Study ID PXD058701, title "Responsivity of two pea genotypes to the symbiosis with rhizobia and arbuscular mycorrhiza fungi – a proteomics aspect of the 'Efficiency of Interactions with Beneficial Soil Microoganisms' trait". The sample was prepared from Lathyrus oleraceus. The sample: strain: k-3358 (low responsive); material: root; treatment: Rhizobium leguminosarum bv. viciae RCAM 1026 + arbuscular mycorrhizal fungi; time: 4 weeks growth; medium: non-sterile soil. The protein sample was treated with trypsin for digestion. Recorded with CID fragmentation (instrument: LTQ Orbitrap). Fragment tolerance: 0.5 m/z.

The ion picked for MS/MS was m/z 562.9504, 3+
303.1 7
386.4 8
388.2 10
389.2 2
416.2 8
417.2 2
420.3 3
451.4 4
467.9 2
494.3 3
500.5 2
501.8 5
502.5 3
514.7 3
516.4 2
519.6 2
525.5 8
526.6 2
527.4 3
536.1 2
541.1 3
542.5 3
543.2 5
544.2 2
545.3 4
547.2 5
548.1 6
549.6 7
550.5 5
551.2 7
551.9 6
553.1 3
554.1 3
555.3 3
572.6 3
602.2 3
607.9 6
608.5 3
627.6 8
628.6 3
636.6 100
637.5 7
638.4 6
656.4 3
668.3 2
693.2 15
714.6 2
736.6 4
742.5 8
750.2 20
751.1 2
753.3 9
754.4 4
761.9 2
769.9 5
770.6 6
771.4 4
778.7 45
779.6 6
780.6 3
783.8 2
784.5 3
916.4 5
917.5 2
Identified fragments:
  420.3 y(4)
  753.3 y(7) +DAF
  527.4 b(4)
  656.4 b(5) +E
  386.4 b(6)^2+ +D
  525.5 b(8)^2+ +YD
  636.6 y(11)-18^2+ or y(11)-17^2+
  693.2 y(12)-18^2+ or y(12)-17^2+
Suggested sequence: RKLEEDYDAFTATK (confidence 99%)
Modified residues: none
Calculated mass: 1685.8261 Da
Cleavages seen: 6 of 13
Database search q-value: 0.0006
Species: Pisum sativum
Order not fixed by the main ion series: R1-E4, A9-F10, T11-K14